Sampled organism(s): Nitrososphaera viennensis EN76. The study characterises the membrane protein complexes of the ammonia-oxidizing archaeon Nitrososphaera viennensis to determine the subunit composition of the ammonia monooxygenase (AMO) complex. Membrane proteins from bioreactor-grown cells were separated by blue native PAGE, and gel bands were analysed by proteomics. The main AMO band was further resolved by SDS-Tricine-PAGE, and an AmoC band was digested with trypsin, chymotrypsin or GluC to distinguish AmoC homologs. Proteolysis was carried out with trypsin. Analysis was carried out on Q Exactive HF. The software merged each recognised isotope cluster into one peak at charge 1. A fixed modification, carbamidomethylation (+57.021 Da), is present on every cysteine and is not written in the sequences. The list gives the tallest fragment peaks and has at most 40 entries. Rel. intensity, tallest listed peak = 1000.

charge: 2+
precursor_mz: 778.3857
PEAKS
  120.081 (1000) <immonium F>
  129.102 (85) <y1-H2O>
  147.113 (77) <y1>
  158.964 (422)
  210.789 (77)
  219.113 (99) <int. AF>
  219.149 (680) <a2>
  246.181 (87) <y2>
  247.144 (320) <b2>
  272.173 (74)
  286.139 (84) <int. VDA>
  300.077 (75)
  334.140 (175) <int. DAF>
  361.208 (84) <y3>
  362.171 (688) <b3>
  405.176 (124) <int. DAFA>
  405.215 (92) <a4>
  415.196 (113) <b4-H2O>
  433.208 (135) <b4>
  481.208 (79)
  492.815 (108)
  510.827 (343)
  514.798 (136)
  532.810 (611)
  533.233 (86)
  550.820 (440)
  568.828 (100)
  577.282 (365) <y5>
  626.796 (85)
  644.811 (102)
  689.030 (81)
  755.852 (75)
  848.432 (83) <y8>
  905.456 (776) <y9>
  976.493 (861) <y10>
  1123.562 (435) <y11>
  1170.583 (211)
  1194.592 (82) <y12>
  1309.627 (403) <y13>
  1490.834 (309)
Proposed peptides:
1) FVDAFAGASITDDVK [99%]
PTMs: none
Precursor error: +0.2 ppm
Intensity explained: 67%
Cleavages seen: 10 of 14
Source protein: Peptidase (NVIE_000010, A0A060HLW8)
Protein's organism: Nitrososphaera viennensis
Order taken from the database: F1-V2, A8-I10, T11-D12